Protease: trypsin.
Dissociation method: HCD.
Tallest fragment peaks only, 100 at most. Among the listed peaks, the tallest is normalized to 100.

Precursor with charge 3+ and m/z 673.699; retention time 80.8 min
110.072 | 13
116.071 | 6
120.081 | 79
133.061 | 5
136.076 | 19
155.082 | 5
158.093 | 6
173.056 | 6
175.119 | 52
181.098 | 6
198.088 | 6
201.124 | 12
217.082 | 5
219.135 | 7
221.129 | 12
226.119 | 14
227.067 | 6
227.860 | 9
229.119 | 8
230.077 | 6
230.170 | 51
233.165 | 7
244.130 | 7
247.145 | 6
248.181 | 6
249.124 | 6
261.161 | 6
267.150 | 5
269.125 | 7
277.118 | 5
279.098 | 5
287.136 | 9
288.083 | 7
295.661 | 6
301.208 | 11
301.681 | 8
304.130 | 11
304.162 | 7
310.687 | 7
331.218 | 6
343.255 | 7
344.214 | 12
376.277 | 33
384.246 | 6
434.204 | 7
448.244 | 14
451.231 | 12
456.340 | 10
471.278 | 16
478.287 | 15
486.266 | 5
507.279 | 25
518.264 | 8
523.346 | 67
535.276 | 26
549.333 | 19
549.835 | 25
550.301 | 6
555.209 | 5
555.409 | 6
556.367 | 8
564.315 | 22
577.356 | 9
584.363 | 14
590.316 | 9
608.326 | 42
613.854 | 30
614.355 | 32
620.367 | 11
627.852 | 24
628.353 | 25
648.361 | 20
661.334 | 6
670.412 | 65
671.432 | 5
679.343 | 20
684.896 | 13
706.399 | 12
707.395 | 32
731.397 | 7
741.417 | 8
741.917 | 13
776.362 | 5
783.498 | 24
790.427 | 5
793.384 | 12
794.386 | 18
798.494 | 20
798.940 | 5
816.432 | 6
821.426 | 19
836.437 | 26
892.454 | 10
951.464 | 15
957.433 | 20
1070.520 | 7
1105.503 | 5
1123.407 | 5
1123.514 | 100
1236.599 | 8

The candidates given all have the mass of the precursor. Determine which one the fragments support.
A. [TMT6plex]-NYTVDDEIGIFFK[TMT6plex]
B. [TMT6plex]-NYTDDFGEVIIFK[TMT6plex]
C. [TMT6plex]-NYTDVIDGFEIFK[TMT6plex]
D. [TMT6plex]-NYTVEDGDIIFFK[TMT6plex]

Final answer: D, [TMT6plex]-NYTVEDGDIIFFK[TMT6plex].

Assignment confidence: confident, 99%
Assignments: Imm-F 120.081, Imm-Y 136.076, tag ion 230.170, internal-DGD 288.083, b1 344.214, y1 376.277, b2 507.279, y2 523.346, b3-H2O 590.316, b3 608.326, y3 670.412, b4 707.395, y4 783.498, b5 836.437, b6 951.464, b8-H2O 1105.503, b8 1123.514, b9 1236.599